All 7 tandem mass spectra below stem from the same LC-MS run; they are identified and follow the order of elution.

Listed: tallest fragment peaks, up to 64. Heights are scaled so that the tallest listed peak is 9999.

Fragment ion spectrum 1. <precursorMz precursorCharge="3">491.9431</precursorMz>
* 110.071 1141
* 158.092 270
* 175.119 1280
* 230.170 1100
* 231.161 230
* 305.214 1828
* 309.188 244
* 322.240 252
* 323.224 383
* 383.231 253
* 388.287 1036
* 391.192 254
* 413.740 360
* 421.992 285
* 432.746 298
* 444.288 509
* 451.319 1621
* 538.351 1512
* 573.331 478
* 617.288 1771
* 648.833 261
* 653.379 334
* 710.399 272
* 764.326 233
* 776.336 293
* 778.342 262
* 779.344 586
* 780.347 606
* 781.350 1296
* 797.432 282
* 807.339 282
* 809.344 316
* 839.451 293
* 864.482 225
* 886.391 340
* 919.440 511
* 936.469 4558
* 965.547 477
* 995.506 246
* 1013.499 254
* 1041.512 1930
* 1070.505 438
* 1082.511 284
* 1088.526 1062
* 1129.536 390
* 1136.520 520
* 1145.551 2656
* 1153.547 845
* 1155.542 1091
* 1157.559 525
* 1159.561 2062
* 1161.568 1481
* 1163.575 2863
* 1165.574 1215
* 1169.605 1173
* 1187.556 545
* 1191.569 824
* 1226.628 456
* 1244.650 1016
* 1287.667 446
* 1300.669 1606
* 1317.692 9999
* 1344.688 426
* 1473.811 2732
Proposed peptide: (+304.21)-RESSGDSK(+304.21)
ID confidence: firm
Backbone bonds with an ion: 6 of 7; Source protein: Echinoderm microtubule-associated protein-like 1 (Eml1, Q05BC3); Protein's organism: Mus musculus
Annotated peaks: {"451.32": "y1", "538.35": "y2", "653.38": "y3", "710.40": "y4", "797.43": "y5", "1013.50": "y7", "231.16": "b1^2+", "936.47": "b6", "573.33": "b2-NH3", "919.44": "b6-NH3", "1473.81": "p", "305.21": "cleaved tag"}

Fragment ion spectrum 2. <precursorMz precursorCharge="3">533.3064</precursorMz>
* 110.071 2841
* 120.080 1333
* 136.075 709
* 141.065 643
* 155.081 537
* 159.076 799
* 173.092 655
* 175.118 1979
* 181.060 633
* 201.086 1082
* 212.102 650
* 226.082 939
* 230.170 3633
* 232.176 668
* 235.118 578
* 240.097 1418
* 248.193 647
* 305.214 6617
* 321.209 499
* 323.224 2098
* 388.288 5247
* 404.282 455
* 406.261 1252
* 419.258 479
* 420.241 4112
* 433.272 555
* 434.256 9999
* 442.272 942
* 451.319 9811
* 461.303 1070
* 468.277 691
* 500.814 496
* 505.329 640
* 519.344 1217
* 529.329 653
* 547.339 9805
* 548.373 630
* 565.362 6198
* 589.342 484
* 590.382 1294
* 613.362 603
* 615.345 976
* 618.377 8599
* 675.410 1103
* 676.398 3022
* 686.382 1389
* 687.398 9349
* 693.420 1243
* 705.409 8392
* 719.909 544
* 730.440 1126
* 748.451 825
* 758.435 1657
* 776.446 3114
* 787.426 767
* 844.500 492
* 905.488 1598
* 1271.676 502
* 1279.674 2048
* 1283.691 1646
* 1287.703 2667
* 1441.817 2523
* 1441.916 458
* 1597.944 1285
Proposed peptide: (+304.21)-ELASAEQNK(+304.21)
ID confidence: firm
Backbone bonds with an ion: 8 of 8; Source protein: DNA repair protein RAD50 (Rad50, P70388); Protein's organism: Mus musculus
Annotated peaks: {"451.32": "y1", "565.36": "y2", "693.42": "y3", "434.26": "b1", "547.34": "b2", "618.38": "b3", "705.41": "b4", "776.45": "b5", "905.49": "b6", "675.41": "y3-H2O", "676.40": "y3-NH3", "529.33": "b2-H2O", "687.40": "b4-H2O", "758.44": "b5-H2O", "406.26": "a1", "519.34": "a2", "590.38": "a3", "748.45": "a5", "141.07": "int. AS-H2O", "159.08": "int. AS", "173.09": "int. AE-CO", "201.09": "int. AE", "305.21": "cleaved tag"}

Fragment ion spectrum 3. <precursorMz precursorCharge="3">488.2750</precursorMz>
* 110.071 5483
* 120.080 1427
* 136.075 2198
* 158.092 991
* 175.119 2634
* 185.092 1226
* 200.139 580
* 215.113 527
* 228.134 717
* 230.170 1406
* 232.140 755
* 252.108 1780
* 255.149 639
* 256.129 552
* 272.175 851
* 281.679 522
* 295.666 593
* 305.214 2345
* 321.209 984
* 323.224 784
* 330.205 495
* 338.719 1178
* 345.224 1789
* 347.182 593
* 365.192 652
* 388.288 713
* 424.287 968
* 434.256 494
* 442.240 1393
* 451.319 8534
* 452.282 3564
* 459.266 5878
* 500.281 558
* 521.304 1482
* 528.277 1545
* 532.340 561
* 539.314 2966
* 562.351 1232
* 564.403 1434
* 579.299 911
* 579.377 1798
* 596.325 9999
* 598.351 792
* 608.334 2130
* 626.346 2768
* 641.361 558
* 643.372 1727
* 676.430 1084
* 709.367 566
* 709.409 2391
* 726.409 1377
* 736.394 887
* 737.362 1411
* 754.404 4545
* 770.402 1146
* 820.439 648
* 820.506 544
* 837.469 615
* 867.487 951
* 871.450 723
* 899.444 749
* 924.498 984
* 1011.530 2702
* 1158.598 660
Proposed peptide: (+304.21)-FSSQIHNLGR
ID confidence: firm
Backbone bonds with an ion: 9 of 9; Source protein: Lysyl oxidase homolog 3 (Loxl3, Q9Z175); Protein's organism: Mus musculus
Annotated peaks: {"175.12": "y1", "232.14": "y2", "345.22": "y3", "459.27": "y4", "596.33": "y5", "709.41": "y6", "837.47": "y7", "924.50": "y8", "1011.53": "y9", "452.28": "b1", "539.31": "b2", "626.35": "b3", "754.40": "b4", "867.49": "b5", "158.09": "y1-NH3", "215.11": "y2-NH3", "442.24": "y4-NH3", "579.30": "y5-NH3", "820.44": "y7-NH3", "521.30": "b2-H2O", "608.33": "b3-H2O", "736.39": "b4-H2O", "424.29": "a1", "598.35": "a3", "726.41": "a4", "200.14": "int. NL-CO", "228.13": "int. NL", "252.11": "int. HN", "365.19": "int. IHN", "110.07": "immonium H", "120.08": "immonium F", "305.21": "cleaved tag"}

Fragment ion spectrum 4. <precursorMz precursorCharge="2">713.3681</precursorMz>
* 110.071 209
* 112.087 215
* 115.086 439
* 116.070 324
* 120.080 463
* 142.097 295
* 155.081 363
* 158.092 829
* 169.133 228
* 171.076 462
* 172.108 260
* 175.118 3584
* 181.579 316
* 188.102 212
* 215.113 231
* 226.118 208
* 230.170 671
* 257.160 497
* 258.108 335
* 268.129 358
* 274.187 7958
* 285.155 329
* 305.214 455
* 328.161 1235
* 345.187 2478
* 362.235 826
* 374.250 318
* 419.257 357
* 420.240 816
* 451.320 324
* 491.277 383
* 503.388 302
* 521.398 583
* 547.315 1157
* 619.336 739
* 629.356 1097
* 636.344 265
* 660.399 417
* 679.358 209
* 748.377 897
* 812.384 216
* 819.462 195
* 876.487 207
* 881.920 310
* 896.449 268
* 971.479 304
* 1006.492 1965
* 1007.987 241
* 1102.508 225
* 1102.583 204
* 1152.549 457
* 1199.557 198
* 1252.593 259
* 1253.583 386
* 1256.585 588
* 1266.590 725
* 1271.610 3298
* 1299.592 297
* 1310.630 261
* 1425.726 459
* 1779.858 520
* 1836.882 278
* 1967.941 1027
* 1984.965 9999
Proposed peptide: (+304.21)-DAQEFAADVR
ID confidence: firm
Backbone bonds with an ion: 6 of 9; Source protein: Bromodomain-containing protein 2 (Brd2, Q7JJ13); Protein's organism: Mus musculus
Annotated peaks: {"175.12": "y1", "274.19": "y2", "1006.49": "y9", "420.24": "b1", "491.28": "b2", "619.34": "b3", "748.38": "b4", "1152.55": "b8", "158.09": "y1-NH3", "257.16": "y2-NH3", "1425.73": "p", "258.11": "int. AAD", "112.09": "immonium R-NH3", "120.08": "immonium F", "305.21": "cleaved tag"}

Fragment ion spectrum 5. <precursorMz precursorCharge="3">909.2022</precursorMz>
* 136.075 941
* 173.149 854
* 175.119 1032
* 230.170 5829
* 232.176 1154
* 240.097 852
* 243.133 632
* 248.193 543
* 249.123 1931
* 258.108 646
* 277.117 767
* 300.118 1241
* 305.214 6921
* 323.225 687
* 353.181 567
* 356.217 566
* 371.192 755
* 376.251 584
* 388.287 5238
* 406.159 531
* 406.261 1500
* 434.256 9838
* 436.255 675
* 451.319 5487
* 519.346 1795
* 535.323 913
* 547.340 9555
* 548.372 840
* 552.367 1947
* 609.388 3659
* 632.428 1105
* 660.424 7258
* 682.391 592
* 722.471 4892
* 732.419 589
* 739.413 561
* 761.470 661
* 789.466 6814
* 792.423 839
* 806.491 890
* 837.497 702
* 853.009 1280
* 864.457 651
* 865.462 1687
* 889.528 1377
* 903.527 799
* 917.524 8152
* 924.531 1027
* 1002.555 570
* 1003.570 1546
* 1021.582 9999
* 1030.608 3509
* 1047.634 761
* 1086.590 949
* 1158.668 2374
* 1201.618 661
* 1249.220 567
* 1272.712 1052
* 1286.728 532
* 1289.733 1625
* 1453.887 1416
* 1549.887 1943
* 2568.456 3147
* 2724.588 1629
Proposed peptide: (+304.21)-ELIEQLQNK(+304.21)PSDLGTK(+304.21)
ID confidence: firm
Backbone bonds with an ion: 15 of 15; Source protein: Stress-induced-phosphoprotein 1 (Stip1, Q60864); Protein's organism: Mus musculus
Annotated peaks: {"451.32": "y1", "552.37": "y2", "609.39": "y3", "722.47": "y4", "837.50": "y5", "924.53": "y6", "1021.58": "y7", "1453.89": "y8", "434.26": "b1", "547.34": "b2", "660.42": "b3", "789.47": "b4", "917.52": "b5", "1030.61": "b6", "1158.67": "b7", "1272.71": "b8", "853.01": "b9^2+", "1002.56": "b12^2+", "1003.57": "y7-H2O", "406.26": "a1", "519.35": "a2", "632.43": "a3", "761.47": "a4", "889.53": "a5", "903.53": "p-NH3^3+", "240.10": "int. EQ-H2O", "243.13": "int. IE", "258.11": "int. EQ", "300.12": "int. PSD", "353.18": "int. IEQ-H2O", "356.22": "int. LIE", "371.19": "int. IEQ", "732.42": "int. K(+304.21)PSD", "305.21": "cleaved tag"}

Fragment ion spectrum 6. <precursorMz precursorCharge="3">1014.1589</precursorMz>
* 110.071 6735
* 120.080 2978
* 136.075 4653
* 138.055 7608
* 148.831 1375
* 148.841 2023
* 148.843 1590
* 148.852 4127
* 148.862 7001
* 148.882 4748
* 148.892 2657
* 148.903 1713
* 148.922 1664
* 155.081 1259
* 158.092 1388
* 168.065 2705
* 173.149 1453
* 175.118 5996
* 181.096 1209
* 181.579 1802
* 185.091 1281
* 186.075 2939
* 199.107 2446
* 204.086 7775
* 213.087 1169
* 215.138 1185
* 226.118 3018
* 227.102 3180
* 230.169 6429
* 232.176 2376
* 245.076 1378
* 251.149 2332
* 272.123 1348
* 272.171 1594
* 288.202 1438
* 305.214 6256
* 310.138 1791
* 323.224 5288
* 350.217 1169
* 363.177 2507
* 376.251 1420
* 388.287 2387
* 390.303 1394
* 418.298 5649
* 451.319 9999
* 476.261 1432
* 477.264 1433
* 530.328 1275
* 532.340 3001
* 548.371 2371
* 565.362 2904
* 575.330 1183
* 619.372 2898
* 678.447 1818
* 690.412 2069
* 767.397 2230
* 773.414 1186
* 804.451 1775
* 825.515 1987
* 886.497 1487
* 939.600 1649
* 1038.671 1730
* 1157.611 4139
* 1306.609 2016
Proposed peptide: (+304.21)-LNSANEEEDPETSVSM(+15.99)TLQDEILR
ID confidence: good
Backbone bonds with an ion: 11 of 23; Source protein: WD repeat-containing protein 3 (Wdr3, Q8BHB4); Protein's organism: Mus musculus
Annotated peaks: {"175.12": "y1", "288.20": "y2", "530.33": "y4", "773.41": "y6", "886.50": "y7", "418.30": "b1", "532.34": "b2", "619.37": "b3", "690.41": "b4", "804.45": "b5", "1306.61": "b9", "158.09": "y1-NH3", "1157.61": "y10-CH4SO", "390.30": "a1", "305.21": "cleaved tag"}

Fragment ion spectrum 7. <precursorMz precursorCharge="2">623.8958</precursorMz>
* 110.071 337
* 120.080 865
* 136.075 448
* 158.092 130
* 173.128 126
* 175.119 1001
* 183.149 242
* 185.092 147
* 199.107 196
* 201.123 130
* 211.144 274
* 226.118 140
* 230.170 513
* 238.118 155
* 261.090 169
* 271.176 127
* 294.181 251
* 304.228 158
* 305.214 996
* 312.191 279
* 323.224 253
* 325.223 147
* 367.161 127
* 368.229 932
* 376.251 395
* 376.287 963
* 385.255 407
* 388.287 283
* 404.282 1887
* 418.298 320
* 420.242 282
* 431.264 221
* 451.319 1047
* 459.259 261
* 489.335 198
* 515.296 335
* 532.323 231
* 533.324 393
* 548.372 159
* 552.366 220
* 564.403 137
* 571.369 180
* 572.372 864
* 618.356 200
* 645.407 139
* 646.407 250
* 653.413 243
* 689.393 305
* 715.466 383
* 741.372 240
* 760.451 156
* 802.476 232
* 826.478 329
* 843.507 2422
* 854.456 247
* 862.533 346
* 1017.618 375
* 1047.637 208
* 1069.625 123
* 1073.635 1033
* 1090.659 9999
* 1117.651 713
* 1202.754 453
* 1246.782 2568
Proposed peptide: (+304.21)-VPTIFPLR
ID confidence: firm
Backbone bonds with an ion: 5 of 7; Source protein: THAP domain-containing protein 11 (Thap11, Q9JJD0); Protein's organism: Mus musculus
Annotated peaks: {"175.12": "y1", "385.26": "y3", "532.32": "y4", "645.41": "y5", "843.51": "y7", "404.28": "b1", "715.47": "b4", "862.53": "b5", "158.09": "y1-NH3", "271.18": "y2-NH3", "368.23": "y3-NH3", "515.30": "y4-NH3", "826.48": "y7-NH3", "376.29": "a1", "1246.78": "p", "294.18": "int. PTI-H2O", "312.19": "int. PTI", "459.26": "int. PTIF", "120.08": "immonium F", "305.21": "cleaved tag"}

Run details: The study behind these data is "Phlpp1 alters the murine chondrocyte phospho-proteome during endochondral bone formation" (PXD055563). The sample under study is from Mus musculus. Digestion: trypsin. Which instrument? Orbitrap Fusion Lumos.